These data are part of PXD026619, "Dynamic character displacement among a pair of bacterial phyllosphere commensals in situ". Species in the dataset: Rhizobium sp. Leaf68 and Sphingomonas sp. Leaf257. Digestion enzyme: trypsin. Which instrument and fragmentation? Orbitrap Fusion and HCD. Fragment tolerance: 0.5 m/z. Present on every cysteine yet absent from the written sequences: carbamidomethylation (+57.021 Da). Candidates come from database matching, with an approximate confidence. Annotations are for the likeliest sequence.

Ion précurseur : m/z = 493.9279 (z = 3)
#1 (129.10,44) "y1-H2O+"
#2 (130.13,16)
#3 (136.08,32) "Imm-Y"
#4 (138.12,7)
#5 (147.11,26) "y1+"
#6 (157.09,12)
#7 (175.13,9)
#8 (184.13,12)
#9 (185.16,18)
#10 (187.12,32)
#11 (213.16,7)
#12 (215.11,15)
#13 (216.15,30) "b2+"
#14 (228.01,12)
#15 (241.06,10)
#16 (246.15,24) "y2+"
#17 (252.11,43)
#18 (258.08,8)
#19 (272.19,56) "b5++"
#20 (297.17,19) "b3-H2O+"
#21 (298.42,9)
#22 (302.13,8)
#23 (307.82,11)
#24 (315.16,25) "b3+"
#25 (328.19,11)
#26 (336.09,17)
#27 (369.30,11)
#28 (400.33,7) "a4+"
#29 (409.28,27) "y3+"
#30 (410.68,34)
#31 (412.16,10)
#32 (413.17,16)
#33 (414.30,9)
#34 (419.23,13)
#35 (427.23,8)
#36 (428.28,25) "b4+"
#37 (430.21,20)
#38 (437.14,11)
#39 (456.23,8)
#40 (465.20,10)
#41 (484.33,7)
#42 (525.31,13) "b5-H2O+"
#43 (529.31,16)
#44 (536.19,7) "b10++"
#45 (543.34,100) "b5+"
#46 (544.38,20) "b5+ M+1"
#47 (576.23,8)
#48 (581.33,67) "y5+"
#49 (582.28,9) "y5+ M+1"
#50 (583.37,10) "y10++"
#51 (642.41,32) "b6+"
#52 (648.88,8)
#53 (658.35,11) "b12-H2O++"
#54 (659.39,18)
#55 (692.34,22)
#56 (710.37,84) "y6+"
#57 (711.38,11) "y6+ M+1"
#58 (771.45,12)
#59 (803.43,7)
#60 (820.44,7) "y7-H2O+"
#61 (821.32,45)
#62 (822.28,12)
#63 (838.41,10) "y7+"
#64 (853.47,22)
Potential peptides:
- SKVIDVQEGDYVK, 0.99
PTMs: none
Precursor error: +0.1 ppm
Bonds covered: 10 of 12
Neutral mass: 1478.762 Da